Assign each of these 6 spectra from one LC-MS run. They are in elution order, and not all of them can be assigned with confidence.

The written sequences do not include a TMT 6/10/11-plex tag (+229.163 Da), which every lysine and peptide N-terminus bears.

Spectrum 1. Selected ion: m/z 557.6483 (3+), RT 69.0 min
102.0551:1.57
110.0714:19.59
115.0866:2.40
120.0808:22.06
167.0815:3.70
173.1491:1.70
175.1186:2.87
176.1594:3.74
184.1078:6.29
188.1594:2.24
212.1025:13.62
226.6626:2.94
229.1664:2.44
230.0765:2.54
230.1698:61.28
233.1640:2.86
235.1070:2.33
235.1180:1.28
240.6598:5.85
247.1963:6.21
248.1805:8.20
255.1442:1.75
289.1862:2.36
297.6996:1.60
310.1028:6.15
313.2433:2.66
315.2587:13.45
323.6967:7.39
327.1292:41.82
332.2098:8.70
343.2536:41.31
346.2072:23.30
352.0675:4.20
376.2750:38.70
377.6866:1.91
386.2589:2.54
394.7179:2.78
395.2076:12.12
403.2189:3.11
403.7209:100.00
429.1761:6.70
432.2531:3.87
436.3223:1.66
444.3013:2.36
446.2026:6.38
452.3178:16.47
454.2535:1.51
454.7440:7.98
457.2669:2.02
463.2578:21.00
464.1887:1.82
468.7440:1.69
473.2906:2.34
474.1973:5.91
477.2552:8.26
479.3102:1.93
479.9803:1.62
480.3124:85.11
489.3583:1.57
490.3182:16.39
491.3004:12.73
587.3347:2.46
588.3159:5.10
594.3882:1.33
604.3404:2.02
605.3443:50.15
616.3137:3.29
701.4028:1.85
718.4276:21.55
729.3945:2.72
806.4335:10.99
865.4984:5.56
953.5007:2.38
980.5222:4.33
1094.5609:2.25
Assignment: IHPNDFLNN[Deamidated]K
Certainty: likely
Other candidates: IHPNDFLN[Deamidated]NK (long shot)
These differ only in where the modification sits.
Assignments, taking the likeliest candidate: 376.2750 = y1 +K, 491.3004 = y2 +N[Deamidated], 605.3443 = y3 +N, 718.4276 = y4 +L, 865.4984 = y5 +F, 980.5222 = y6 +D, 1094.5609 = y7 +N, 343.2536 = b1 +I, 480.3124 = b2 +H, 240.6598 = b2 2+, 289.1862 = b3 2+ +P, 346.2072 = b4 2+ +N, 806.4335 = b5 +D, 403.7209 = b5 2+, 953.5007 = b6 +F, 477.2552 = b6 2+, 473.2906 = y2-H2O, 587.3347 = y3-H2O, 588.3159 = y3-NH3, 701.4028 = y4-NH3, 394.7179 = b5-H2O 2+, 395.2076 = b5-NH3 2+, 468.7440 = b6-NH3 2+, 315.2587 = a1, 452.3178 = a2, 184.1078 = internal PN-CO, 212.1025 = internal PN, 230.0765 = internal ND, 235.1180 = internal HP, 327.1292 = internal PND, 464.1887 = internal HPND, 474.1973 = internal PNDF, 110.0714 = imm(H), 120.0808 = imm(F), 230.1698 = whole tag

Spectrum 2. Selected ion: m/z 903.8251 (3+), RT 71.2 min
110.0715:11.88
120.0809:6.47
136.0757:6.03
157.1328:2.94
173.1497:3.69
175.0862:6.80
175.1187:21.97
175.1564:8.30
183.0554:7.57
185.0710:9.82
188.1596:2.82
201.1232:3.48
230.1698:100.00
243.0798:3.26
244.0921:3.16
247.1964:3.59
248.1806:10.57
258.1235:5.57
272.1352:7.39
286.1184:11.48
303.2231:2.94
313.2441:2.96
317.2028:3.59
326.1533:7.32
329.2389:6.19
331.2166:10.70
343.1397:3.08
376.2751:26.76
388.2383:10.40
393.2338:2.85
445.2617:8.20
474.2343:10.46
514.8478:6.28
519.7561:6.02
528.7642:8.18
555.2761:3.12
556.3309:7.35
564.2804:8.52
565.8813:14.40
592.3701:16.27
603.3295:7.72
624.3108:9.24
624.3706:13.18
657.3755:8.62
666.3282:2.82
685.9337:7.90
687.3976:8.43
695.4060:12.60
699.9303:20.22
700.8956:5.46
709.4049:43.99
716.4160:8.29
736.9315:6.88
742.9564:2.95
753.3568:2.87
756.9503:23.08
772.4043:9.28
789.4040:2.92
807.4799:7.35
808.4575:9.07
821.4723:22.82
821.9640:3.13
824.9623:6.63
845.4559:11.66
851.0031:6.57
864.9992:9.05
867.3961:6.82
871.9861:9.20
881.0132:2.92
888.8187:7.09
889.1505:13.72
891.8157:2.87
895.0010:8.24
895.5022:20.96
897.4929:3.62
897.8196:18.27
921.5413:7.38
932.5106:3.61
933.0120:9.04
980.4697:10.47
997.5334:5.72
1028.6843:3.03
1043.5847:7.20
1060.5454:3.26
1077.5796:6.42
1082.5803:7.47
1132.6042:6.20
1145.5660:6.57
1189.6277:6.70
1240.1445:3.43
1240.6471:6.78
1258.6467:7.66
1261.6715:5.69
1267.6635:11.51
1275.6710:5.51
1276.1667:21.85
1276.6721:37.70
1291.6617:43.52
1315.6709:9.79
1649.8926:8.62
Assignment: TNTGIENTKPTIINESTFNR via the M+1 peak
Certainty: very likely
Share of listed intensity explained: 40%
Assignments: 175.1187 = y1 +R, 624.3108 = y5, 753.3568 = y6 +E, 867.3961 = y7 +N, 980.4697 = y8 +I, 1291.6617 = y11 +PTI, 824.9623 = y12 2+ +K, 932.5106 = y14 2+ +NT, 1132.6042 = y18 2+, 1189.6277 = y19 2+ +N, 331.2166 = b1 +T, 445.2617 = b2 +N, 603.3295 = b4 +TG, 716.4160 = b5 +I, 845.4559 = b6 +E, 1060.5454 = b8 +NT, 709.4049 = b9 2+ +K, 808.4575 = b11 2+ +PT, 864.9992 = b12 2+ +I, 921.5413 = b13 2+ +I, 1267.6635 = b19 2+, 272.1352 = y2-NH3, 700.8956 = b9-NH3 2+, 303.2231 = a1, 897.4929 = precursor-H2O 3+, 897.8196 = precursor-NH3 3+, 120.0809 = imm(F), 230.1698 = whole tag, 933.0120 = y14 2+ 13C

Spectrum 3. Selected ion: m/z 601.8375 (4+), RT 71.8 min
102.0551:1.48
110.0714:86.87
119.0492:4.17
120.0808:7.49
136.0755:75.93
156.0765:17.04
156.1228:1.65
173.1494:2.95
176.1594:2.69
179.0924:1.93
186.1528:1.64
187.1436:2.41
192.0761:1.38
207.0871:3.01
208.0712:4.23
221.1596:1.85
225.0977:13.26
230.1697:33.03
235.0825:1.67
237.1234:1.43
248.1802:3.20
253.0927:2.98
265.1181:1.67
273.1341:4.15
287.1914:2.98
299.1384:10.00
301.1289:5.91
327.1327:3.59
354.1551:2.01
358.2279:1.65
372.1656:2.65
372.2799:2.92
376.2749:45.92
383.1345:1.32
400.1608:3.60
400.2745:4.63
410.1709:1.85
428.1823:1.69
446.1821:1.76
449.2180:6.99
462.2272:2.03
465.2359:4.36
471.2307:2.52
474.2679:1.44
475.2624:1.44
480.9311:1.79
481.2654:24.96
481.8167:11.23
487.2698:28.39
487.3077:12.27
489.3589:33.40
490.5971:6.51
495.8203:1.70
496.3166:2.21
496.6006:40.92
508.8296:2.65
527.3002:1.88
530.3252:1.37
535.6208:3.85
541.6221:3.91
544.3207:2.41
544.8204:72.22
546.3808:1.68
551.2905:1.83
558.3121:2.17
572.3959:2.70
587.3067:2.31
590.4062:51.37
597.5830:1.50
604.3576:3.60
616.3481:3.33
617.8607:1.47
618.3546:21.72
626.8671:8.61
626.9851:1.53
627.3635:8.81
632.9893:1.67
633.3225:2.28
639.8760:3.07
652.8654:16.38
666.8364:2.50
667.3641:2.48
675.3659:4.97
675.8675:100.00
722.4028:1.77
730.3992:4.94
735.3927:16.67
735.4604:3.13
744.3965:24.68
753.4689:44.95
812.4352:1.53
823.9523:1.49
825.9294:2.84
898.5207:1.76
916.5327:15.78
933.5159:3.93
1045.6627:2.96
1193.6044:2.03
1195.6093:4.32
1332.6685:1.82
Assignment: GISEKDFN[Deamidated]HYYTLK via the M+1 peak
Certainty: very likely
Share of listed intensity explained: 74%
Assignments: 376.2749 = y1 +K, 489.3589 = y2 +L, 590.4062 = y3 +T, 753.4689 = y4 +Y, 916.5327 = y5 +Y, 527.3002 = y6 2+ +H, 287.1914 = b1 +G, 400.2745 = b2 +I, 487.3077 = b3 +S, 616.3481 = b4 +E, 544.8204 = b6 2+ +KD, 618.3546 = b7 2+ +F, 675.8675 = b8 2+ +N[Deamidated], 744.3965 = b9 2+ +H, 496.6006 = b9 3+, 825.9294 = b10 2+ +Y, 572.3959 = y3-H2O, 735.4604 = y4-H2O, 898.5207 = y5-H2O, 735.3927 = b9-H2O 2+, 372.2799 = a2, 225.0977 = internal N[Deamidated]H-CO, 237.1234 = internal YT-CO, 253.0927 = internal N[Deamidated]H, 265.1181 = internal YT, 273.1341 = internal HY-CO, 299.1384 = internal YY-CO, 301.1289 = internal HY, 327.1327 = internal YY, 400.1608 = internal FN[Deamidated]H, 410.1709 = internal YYT-H2O, 428.1823 = internal YYT, 102.0551 = imm(E), 110.0714 = imm(H), 120.0808 = imm(F), 136.0755 = imm(Y), 230.1697 = whole tag

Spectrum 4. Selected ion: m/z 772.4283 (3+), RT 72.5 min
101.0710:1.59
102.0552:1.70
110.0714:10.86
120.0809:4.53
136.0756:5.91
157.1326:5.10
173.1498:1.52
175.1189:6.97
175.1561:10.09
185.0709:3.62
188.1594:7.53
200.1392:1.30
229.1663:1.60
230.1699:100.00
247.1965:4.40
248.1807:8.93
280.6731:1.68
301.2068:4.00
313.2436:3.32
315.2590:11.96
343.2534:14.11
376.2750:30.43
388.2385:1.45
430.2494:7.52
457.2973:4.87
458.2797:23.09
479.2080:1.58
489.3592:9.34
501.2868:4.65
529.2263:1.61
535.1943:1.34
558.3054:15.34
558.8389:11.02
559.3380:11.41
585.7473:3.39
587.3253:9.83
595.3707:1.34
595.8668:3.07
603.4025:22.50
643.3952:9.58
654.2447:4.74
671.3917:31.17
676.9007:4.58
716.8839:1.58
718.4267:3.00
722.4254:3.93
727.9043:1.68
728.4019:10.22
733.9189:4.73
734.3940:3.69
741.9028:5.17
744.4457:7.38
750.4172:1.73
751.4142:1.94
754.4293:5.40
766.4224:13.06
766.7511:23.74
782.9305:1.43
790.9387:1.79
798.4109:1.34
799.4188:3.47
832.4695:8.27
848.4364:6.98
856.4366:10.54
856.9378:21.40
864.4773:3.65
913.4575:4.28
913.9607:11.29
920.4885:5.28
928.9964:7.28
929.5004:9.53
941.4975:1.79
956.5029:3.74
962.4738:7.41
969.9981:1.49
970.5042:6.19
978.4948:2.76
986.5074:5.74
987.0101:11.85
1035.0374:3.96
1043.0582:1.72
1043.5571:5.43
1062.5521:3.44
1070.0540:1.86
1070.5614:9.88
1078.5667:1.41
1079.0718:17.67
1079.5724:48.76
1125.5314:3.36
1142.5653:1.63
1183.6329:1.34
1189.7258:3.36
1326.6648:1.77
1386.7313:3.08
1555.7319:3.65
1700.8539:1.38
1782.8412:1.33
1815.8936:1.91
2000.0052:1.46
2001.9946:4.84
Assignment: IDEFNNYKNDNIK via the M+1 peak
Certainty: near certain
Share of listed intensity explained: 55%
Assignments: 376.2750 = y1 +K, 489.3592 = y2 +I, 603.4025 = y3 +N, 718.4267 = y4 +D, 832.4695 = y5 +N, 1189.7258 = y6 +K, 595.3707 = y6 2+, 676.9007 = y7 2+ +Y, 733.9189 = y8 2+ +N, 790.9387 = y9 2+ +N, 864.4773 = y10 2+ +F, 928.9964 = y11 2+ +E, 986.5074 = y12 2+ +D, 343.2534 = b1 +I, 458.2797 = b2 +D, 587.3253 = b3 +E, 734.3940 = b4 +F, 848.4364 = b5 +N, 962.4738 = b6 +N, 1125.5314 = b7 +Y, 741.9028 = b8 2+ +K, 856.4366 = b10 2+ +ND, 913.4575 = b11 2+ +N, 969.9981 = b12 2+ +I, 920.4885 = y11-NH3 2+, 315.2590 = a1, 766.4224 = precursor-NH3 3+, 102.0552 = imm(E), 120.0809 = imm(F), 136.0756 = imm(Y), 230.1699 = whole tag, 595.8668 = y6 2+ 13C, 766.7511 = precursor-NH3 3+ 13C, 856.9378 = b10 2+ 13C, 913.9607 = b11 2+ 13C, 929.5004 = y11 2+ 13C, 970.5042 = b12 2+ 13C, 987.0101 = y12 2+ 13C

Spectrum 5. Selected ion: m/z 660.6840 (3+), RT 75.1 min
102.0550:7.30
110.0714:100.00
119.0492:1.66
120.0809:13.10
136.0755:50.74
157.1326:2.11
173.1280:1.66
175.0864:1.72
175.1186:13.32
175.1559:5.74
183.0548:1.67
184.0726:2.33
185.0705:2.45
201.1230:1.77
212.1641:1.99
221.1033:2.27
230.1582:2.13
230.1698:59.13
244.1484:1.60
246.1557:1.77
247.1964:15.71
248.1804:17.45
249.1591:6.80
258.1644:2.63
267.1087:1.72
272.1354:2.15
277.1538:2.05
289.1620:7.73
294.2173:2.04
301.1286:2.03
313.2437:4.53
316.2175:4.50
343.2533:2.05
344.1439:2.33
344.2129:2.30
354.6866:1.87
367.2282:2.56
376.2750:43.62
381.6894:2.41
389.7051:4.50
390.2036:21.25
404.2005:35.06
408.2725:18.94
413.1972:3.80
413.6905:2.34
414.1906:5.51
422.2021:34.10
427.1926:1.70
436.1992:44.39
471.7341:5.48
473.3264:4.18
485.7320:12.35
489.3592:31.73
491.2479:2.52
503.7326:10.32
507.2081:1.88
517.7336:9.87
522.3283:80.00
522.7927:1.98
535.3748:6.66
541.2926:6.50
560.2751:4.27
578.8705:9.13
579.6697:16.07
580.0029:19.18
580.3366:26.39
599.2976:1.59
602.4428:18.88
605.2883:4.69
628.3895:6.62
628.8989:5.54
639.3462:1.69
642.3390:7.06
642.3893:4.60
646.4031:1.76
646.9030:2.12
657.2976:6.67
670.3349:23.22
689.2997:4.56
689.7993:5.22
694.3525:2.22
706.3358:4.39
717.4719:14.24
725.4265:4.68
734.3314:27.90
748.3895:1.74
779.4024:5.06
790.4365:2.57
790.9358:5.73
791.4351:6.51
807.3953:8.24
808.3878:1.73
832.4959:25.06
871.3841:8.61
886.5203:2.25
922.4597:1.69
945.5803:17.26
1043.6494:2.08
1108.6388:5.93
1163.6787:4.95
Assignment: NM[Oxidation]NEHYIDDILK via the M+1 peak
Certainty: near certain
Share of listed intensity explained: 50%
Assignments: 376.2750 = y1 +K, 489.3592 = y2 +L, 602.4428 = y3 +I, 717.4719 = y4 +D, 832.4959 = y5 +D, 945.5803 = y6 +I, 1108.6388 = y7 +Y, 344.2129 = b1 +N, 491.2479 = b2 +M[Oxidation], 605.2883 = b3 +N, 734.3314 = b4 +E, 871.3841 = b5 +H, 436.1992 = b5 2+, 517.7336 = b6 2+ +Y, 689.2997 = b9 2+ +IDD, 541.2926 = b3-CH4SO, 670.3349 = b4-CH4SO, 807.3953 = b5-CH4SO, 427.1926 = b5-H2O 2+, 316.2175 = a1, 706.3358 = a4, 344.1439 = internal IDD, 507.2081 = internal YIDD, 102.0550 = imm(E), 110.0714 = imm(H), 136.0755 = imm(Y), 230.1698 = whole tag, 689.7993 = b9 2+ 13C

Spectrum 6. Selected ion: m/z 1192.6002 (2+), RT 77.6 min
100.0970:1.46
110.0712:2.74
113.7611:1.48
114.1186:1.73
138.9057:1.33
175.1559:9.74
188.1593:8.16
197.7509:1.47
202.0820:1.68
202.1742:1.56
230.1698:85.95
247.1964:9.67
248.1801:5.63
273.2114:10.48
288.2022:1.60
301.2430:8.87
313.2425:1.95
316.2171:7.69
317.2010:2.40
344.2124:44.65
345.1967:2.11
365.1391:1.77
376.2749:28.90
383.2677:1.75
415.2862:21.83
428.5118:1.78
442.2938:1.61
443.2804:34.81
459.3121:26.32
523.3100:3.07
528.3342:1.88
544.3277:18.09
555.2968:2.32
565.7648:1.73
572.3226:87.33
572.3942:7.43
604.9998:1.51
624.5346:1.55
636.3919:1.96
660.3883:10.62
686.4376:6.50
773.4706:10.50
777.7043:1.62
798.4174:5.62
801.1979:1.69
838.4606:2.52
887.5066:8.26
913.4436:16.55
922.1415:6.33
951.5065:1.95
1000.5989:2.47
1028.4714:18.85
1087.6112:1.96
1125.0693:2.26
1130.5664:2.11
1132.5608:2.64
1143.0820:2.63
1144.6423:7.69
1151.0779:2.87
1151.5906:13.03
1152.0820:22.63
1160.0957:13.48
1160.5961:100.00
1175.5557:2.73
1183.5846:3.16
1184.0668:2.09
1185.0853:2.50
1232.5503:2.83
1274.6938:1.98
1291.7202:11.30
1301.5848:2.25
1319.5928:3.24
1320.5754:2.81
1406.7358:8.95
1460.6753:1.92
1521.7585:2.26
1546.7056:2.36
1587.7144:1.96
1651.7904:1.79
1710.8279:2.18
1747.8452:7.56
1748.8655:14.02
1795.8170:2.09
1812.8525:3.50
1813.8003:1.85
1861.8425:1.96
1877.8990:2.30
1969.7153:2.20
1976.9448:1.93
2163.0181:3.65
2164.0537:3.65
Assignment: NVEPEDDFGSLNSNIM[Oxidation]K via the M+1 peak
Certainty: likely
Other candidates: NVEPEDDFGSLNSN[Deamidated]IM[Oxidation]K (long shot)
The extra dalton could be deamidation or an isotope peak.
Assignments, taking the likeliest candidate: 376.2749 = y1 +K, 523.3100 = y2 +M[Oxidation], 636.3919 = y3 +I, 951.5065 = y6 +NSN, 344.2124 = b1 +N, 443.2804 = b2 +V, 572.3226 = b3 +E, 798.4174 = b5 +PE, 913.4436 = b6 +D, 1028.4714 = b7 +D, 1232.5503 = b9 +FG, 1319.5928 = b10 +S, 1546.7056 = b12 +LN, 459.3121 = y2-CH4SO, 572.3942 = y3-CH4SO, 686.4376 = y4-CH4SO, 773.4706 = y5-CH4SO, 887.5066 = y6-CH4SO, 1000.5989 = y7-CH4SO, 1144.6423 = y9-CH4SO, 1291.7202 = y10-CH4SO, 1406.7358 = y11-CH4SO, 555.2968 = b3-NH3, 1301.5848 = b10-H2O, 316.2171 = a1, 415.2862 = a2, 544.3277 = a3, 1160.0957 = precursor-CH4SO 2+, 1183.5846 = precursor-NH3 2+, 230.1698 = whole tag, 1160.5961 = precursor-CH4SO 2+ 13C

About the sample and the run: The sample comes from Plasmodium falciparum. Recorded for this sample: material: schizont-infected erythrocytes; genotype: PfAIP-2xFKBP-GFP with mCherry-FRB-BirA* ligase; extract: streptavidin enrichment of biotinylated proteins; method: TMT labelling, nanoLC-MS/MS Q Exactive Plus, positive DDA; mixed samples: rapalog-treated and untreated. Digestion of the proteins employed trypsin.